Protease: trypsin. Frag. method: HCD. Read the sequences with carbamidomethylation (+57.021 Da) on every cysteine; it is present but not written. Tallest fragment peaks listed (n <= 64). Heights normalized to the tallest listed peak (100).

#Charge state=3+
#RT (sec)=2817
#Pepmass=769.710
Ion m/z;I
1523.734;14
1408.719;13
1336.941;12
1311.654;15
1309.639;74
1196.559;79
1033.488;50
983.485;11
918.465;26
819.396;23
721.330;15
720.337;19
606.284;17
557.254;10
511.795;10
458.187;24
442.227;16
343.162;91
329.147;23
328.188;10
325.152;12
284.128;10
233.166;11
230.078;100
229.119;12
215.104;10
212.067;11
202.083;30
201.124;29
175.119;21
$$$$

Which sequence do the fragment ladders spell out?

The precursor m/z of 769.710 at charge 3+ translates to a neutral mass of 2306.108 Da.

Series: y; read from: C-terminus; start: water plus a proton (19.018):
y1 175.119: +156.101 = R
y? 606.284: +431.165 = residues left unassigned
y? 720.337: +114.053 = N
y? 819.396: +99.059 = V
y? 918.465: +99.069 = V
y? 1033.488: +115.023 = D
y? 1196.559: +163.071 = Y
y? 1309.639: +113.080 = L/I
y? 1408.719: +99.080 = V
y? 1523.734: +115.015 = D
Whole peptide (MH+) minus the last y ion: 783.38 = residues left unassigned

Beginning at a proton (1.007), read the b ions from the N-terminus:
b2 230.078: +229.071 = possibly D + N (order not shown)
b3 343.162: +113.084 = L/I
b4 442.227: +99.065 = V
b5 557.254: +115.027 = D

Given the precursor mass, the b ion at 557.254 and the y ion at 1523.734 break bonds that are 227.13 apart: possibly A + R, or L/I + N, or Q + V (order not shown)

Sequence with mass gaps: [229.071 Da]LVD[227.13 Da]DVLYDVVN[431.165 Da]R. Read L as L or I.

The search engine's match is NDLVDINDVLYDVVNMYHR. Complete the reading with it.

229.071 = ND (calculated 229.070)
227.13 = IN (calculated 227.127)
431.165 = MYH (calculated 431.163)
Whole peptide: calculated 2306.100 Da, measured 2306.108.

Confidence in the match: confident
Annotation:
- 175.119: y1
- 201.124: internal DL-CO
- 202.083: a2
- 212.067: b2-H2O
- 215.104: internal VD
- 229.119: internal DL
- 230.078: b2
- 325.152: b3-H2O
- 328.188: internal DLV
- 329.147: internal NDV
- 343.162: b3
- 442.227: b4
- 458.187: internal DIND
- 557.254: b5
- 606.284: y4
- 720.337: y5
- 819.396: y6
- 918.465: y7
- 1033.488: y8
- 1196.559: y9
- 1309.639: y10
- 1408.719: y11
- 1523.734: y12